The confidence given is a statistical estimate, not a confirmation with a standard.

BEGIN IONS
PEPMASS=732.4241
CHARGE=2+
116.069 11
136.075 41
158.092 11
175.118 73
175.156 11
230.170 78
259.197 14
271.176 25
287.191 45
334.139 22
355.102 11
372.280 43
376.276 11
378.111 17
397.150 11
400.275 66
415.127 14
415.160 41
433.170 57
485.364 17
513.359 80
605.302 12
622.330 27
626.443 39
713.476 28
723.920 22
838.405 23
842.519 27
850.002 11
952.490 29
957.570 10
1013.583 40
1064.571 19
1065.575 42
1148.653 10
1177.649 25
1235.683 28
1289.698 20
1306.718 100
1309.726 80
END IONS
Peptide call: [TMT6plex]-GLLLSENGYLR
How sure: secure
Modified residues: a TMT 6/10/11-plex tag on the N-terminus
Molecular formula: C63[13C]4H111N16[15N]O19
Error: -0.7 ppm
Bonds covered: 8 of 10
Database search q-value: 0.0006
Measured neutral mass: 1462.834 Da
Order not fixed by the main ion series: N7-G8, Y9-L10
Peak annotations: imm Y 136.075, y1-NH3 158.092, y1 175.118, whole tag 230.170, a1 259.197, y2-NH3 271.176, b1 287.191, a2 372.280, b2 400.275, a3 485.364, b3 513.359, y5-NH3 605.302, y5 622.330, b4 626.443, b5 713.476, y7 838.405, b6 842.519, b8 1013.583, y9 1064.571, y10 1177.649

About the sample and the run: The protein sample was treated with trypsin for digestion. Mass spectrometer used: Orbitrap Fusion Lumos.